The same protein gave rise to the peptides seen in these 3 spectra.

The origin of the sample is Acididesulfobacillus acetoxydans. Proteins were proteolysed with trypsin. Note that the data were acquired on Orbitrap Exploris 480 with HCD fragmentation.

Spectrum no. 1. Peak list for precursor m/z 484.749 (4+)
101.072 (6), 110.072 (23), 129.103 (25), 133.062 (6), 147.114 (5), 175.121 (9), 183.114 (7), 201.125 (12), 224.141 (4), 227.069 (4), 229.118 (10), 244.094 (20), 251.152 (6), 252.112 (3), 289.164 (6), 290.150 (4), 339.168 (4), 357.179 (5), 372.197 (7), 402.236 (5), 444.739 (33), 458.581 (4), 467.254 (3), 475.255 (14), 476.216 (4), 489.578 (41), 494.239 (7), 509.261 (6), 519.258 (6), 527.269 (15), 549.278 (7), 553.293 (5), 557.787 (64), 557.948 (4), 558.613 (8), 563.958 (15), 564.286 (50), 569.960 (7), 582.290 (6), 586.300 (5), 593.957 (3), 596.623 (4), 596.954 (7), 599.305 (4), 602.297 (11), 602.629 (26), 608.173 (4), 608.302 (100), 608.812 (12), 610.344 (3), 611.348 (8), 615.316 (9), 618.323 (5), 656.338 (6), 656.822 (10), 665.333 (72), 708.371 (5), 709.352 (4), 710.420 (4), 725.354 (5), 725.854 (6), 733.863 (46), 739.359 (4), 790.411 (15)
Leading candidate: LDQLHNTPENRVTEGGR (very high)
Ions assigned:
101.072 6 immonium Q
110.072 23 immonium H
129.103 25 ?
133.062 6 ?
147.114 5 ?
175.121 9 y1
183.114 7 ?
201.125 12 a2
224.141 4 ?
227.069 4 ?
229.118 10 b2
244.094 20 int DQ
251.152 6 int LH
252.112 3 int HN
289.164 6 y3
290.150 4 ?
339.168 4 b3-H2O
357.179 5 b3
372.197 7 y10+++
402.236 5 ?
444.739 33 y8++
458.581 4 ?
467.254 3 ?
475.255 14 ?
476.216 4 ?
489.578 41 y13+++
494.239 7 int DQLH
509.261 6 y9++
519.258 6 y5
527.269 15 y14+++
549.278 7 y10-NH3++
553.293 5 ?
557.787 64 y10++
557.948 4 ?
558.613 8 ?
563.958 15 ?
564.286 50 ?
569.960 7 y15+++
582.290 6 ?
586.300 5 ?
593.957 3 ?
596.623 4 ?
596.954 7 ?
599.305 4 y11-H2O++
602.297 11 ?
602.629 26 ?
608.173 4 ?
608.302 100 ?
608.812 12 ?
610.344 3 ?
611.348 8 ?
615.316 9 ?
618.323 5 y6
656.338 6 ?
656.822 10 y12-NH3++
665.333 72 y12++
708.371 5 ?
709.352 4 ?
710.420 4 ?
725.354 5 y13-NH3++
725.854 6 y13-NH3++ iso1
733.863 46 y13++
739.359 4 ?
790.411 15 y14++

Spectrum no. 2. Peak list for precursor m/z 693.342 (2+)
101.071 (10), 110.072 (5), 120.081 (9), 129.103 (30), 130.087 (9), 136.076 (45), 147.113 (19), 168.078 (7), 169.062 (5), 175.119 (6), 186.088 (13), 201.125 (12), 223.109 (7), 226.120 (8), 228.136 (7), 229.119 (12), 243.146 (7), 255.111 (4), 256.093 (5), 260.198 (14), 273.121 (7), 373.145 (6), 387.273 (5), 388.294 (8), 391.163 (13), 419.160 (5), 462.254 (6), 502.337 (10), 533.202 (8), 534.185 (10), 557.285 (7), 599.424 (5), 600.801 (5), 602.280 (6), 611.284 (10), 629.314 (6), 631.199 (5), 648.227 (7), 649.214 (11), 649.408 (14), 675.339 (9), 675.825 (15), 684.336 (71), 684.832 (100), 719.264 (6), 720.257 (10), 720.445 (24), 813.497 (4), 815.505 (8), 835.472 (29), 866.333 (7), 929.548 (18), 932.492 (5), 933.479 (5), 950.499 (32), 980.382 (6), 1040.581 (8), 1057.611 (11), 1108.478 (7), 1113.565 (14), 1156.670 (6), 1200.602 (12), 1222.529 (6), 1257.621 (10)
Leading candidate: QGSYDDAFNKLK (very high)
Ions assigned:
101.071 10 a1
110.072 5 ?
120.081 9 immonium F
129.103 30 y1-H2O
130.087 9 y1-NH3
136.076 45 immonium Y
147.113 19 y1
168.078 7 b2-H2O
169.062 5 b2-NH3
175.119 6 ?
186.088 13 b2
201.125 12 ?
223.109 7 ?
226.120 8 ?
228.136 7 ?
229.119 12 ?
243.146 7 int NK
255.111 4 b3-H2O
256.093 5 b3-NH3
260.198 14 y2
273.121 7 b3
373.145 6 ?
387.273 5 ?
388.294 8 y3
391.163 13 ?
419.160 5 b4-NH3
462.254 6 ?
502.337 10 y4
533.202 8 b5-H2O
534.185 10 b5-NH3
557.285 7 y9++
599.424 5 ?
600.801 5 y10++
602.280 6 ?
611.284 10 b11-H2O++
629.314 6 y11++
631.199 5 ?
648.227 7 b6-H2O
649.214 11 b6-NH3
649.408 14 y5
675.339 9 ?
675.825 15 ?
684.336 71 parent-H2O++
684.832 100 parent-NH3++
719.264 6 b7-H2O
720.257 10 b7-NH3
720.445 24 y6
813.497 4 ?
815.505 8 ?
835.472 29 y7
866.333 7 b8-H2O
929.548 18 ?
932.492 5 y8-H2O
933.479 5 y8-NH3
950.499 32 y8
980.382 6 b9-H2O
1040.581 8 ?
1057.611 11 ?
1108.478 7 b10-H2O
1113.565 14 y9
1156.670 6 ?
1200.602 12 y10
1222.529 6 ?
1257.621 10 y11

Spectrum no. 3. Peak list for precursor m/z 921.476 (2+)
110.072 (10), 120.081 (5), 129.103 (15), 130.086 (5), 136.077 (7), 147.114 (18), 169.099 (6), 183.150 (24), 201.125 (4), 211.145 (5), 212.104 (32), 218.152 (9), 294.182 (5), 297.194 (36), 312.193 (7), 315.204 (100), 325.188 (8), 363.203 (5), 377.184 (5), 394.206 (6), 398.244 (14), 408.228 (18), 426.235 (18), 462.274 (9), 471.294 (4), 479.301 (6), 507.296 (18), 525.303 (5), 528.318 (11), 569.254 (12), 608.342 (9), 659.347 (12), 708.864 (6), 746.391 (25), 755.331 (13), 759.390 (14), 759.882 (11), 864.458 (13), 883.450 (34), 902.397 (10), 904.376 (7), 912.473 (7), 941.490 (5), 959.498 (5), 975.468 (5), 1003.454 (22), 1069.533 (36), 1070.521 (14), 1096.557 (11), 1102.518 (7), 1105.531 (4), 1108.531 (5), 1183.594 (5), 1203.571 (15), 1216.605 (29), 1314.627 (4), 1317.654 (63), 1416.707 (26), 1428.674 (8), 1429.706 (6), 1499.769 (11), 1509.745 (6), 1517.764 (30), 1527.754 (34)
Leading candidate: GGPITVTFWHSMGGVPAK (very high)
Ions assigned:
110.072 10 immonium H
120.081 5 immonium F
129.103 15 y1-H2O
130.086 5 y1-NH3
136.077 7 ?
147.114 18 y1
169.099 6 int PA
183.150 24 int PI-CO
201.125 4 y2-NH3
211.145 5 int PI
212.104 32 b3
218.152 9 y2
294.182 5 int PIT-H2O
297.194 36 y3-H2O
312.193 7 int PIT
315.204 100 y3
325.188 8 b4
363.203 5 ?
377.184 5 ?
394.206 6 ?
398.244 14 a5
408.228 18 b5-H2O
426.235 18 b5
462.274 9 ?
471.294 4 y5
479.301 6 ?
507.296 18 b6-H2O
525.303 5 b6
528.318 11 y6
569.254 12 ?
608.342 9 b7-H2O
659.347 12 y7
708.864 6 y13++
746.391 25 y8
755.331 13 ?
759.390 14 y14++
759.882 11 ?
864.458 13 y16++
883.450 34 y9
902.397 10 ?
904.376 7 ?
912.473 7 parent-H2O++
941.490 5 b9-H2O
959.498 5 b9
975.468 5 ?
1003.454 22 ?
1069.533 36 y10
1070.521 14 ?
1096.557 11 b10
1102.518 7 ?
1105.531 4 ?
1108.531 5 ?
1183.594 5 b11
1203.571 15 ?
1216.605 29 y11
1314.627 4 b12
1317.654 63 y12
1416.707 26 y13
1428.674 8 b14
1429.706 6 ?
1499.769 11 y14-H2O
1509.745 6 b15-H2O
1517.764 30 y14
1527.754 34 b15

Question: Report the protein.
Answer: Bacterial extracellular solute-binding protein (DEACI_1310, A0A8S0XVX2).

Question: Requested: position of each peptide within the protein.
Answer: GGPITVTFWHSMGGVPAK (36-53), QGSYDDAFNKLK (76-87), LDQLHNTPENRVTEGGR (384-400).

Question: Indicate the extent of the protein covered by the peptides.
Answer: Of 450 residues, they cover 47 (10%).